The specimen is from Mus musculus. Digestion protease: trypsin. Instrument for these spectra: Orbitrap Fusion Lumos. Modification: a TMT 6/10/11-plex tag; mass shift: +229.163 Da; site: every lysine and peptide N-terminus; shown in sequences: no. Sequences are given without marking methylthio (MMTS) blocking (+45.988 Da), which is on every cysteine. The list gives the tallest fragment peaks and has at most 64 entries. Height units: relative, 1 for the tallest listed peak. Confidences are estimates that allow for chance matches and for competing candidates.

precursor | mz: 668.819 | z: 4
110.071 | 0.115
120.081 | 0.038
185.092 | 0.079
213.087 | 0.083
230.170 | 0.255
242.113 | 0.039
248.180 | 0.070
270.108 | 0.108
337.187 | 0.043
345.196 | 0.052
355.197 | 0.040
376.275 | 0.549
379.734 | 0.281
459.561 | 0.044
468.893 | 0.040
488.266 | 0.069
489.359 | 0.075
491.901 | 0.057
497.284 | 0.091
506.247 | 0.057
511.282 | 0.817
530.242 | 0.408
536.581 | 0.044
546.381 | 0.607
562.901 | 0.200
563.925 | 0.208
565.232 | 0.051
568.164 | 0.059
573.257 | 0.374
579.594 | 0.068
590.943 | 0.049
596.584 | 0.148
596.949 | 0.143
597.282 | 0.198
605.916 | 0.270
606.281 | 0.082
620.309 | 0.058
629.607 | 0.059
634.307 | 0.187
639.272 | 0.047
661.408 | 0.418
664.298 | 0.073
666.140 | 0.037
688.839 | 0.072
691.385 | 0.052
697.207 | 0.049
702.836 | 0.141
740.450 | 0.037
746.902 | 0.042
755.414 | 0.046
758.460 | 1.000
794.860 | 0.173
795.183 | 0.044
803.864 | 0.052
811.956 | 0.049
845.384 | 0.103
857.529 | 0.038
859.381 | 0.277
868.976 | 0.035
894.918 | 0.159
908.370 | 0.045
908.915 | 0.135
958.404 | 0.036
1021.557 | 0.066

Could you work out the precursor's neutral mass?
2671.247 Da [(m/z − 1.00728) × 4].

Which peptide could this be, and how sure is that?
DCAVKPCHS(+79.97)DEVPDGIK
ID confidence: confident, 99%

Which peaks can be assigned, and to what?
  758.460 y5
  511.282 b5++
  546.381 y3
  376.275 y1
  661.408 y4
  379.734 y5++
  859.381 b11-H3PO4++
  605.916 b11+++
  230.170 intact tag
  562.901 b10+++
  634.307 b7++
  794.860 b10-H3PO4++
  702.836 b8++
  908.915 b12-H3PO4++
  110.071 imm H
  270.108 int(PDG)
  213.087 int(PD)
  185.092 int(PD-CO)
  489.359 y2
  664.298 b4
  1021.557 b5
  345.196 b1
  565.232 b3
  908.370 b11++
  795.183 int(PCHS(+79.97)DE)
  468.893 b8+++
  857.529 y6
  740.450 y5-H2O
  666.140 int(PCHS(+79.97)D)